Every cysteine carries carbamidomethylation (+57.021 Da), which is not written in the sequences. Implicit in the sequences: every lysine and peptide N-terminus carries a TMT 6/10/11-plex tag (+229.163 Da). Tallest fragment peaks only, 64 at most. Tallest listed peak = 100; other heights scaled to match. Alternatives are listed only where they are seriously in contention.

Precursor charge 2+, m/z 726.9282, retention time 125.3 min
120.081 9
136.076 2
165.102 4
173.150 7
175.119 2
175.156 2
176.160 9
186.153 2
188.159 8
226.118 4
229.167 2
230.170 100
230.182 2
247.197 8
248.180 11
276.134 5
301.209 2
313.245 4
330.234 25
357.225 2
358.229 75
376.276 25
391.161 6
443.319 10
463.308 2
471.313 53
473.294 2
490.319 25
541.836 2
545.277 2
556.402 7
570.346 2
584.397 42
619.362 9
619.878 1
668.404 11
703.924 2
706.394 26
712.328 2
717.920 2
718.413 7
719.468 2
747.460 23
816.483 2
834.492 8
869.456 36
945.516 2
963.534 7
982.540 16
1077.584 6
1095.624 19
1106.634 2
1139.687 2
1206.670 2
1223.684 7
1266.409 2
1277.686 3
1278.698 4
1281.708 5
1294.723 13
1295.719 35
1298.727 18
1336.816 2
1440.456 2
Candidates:
* QLLYSENK - firm, 99%
PTMs: only the fixed ones | Theoretical neutral mass: 1451.8390 Da | Mass error: +2.0 ppm | Explained intensity: 72% | Cleavages seen: 7 of 7 | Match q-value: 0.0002 | Protein: Tyrosine-protein kinase FRK (FRK, P42685) | Position in protein: 129-136 | Species: Homo sapiens | Measured neutral mass: 1451.842 Da | Residues the ladder does not order: none
Annotated peaks:
- y1, 376.276
- y2, 490.319
- y3, 619.362
- y4, 706.394
- y5, 869.456
- y6, 982.540
- y7, 1095.624
- b1, 358.229
- b2, 471.313
- b3, 584.397
- b4, 747.460
- b5, 834.492
- b6, 963.534
- b7, 1077.584
- y2-NH3, 473.294
- b5-H2O, 816.483
- b6-H2O, 945.516
- a1, 330.234
- a2, 443.319
- a3, 556.402
- a4, 719.468
- precursor-H2O^2, 717.920
- precursor-NH3^2, 718.413
- imm(Y), 136.076
- tag ion, 230.170

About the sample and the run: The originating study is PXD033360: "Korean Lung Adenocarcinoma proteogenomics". Sample source (organism): Homo sapiens. Sample conditions: material: lung tissue; clinical group: never-smoker lung adenocarcinoma without EGFR or ALK alteration; extract: tryptic peptides, high-pH reversed-phase fraction, global proteome; fraction: 10. Protease used: trypsin. Spectra were acquired by HCD fragmentation; the instrument was Q Exactive.